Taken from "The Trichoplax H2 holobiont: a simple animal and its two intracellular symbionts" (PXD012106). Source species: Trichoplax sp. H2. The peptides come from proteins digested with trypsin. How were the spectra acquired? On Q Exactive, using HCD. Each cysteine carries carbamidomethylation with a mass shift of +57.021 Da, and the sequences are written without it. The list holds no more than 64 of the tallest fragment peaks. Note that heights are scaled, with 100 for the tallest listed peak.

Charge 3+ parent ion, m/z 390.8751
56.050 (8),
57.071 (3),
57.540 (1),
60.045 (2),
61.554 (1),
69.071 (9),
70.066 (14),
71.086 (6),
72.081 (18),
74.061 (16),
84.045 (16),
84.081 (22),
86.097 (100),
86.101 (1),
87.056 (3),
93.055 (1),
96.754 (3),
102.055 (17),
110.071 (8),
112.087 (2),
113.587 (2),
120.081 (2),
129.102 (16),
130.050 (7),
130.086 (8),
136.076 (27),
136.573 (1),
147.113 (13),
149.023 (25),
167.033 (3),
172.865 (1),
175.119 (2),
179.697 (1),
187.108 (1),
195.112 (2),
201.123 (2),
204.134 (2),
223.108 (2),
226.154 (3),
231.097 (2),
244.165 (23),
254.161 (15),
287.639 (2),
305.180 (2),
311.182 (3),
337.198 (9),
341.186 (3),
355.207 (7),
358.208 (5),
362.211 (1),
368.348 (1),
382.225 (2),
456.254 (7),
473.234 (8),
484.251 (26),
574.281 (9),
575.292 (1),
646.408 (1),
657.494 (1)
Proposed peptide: RPTEITDNPK [very strong, 99%]
Mods: none | Chemical formula: C49H83N15O18 | Error: -0.5 ppm | Source protein: Calpain catalytic domain-containing protein (TRIADDRAFT_36865, B3RIE5)
What each peak is: 147.113 y1+, 74.061 y1++, 244.165 y2+, 358.208 y3+, 473.234 y4+, 574.281 y5+, 254.161 b2+, 355.207 b3+, 484.251 b4+, 129.102 y1-H2O+, 130.086 y1-NH3+, 226.154 y2-H2O+, 341.186 y3-NH3+, 337.198 b3-H2O+, 456.254 a4+, 231.097 int. TE, 70.066 Imm-P, 84.045 Imm-E-H2O, 84.081 Imm-K-NH3, 86.097 Imm-L/I, 87.056 Imm-N, 102.055 Imm-E, 112.087 Imm-R-NH3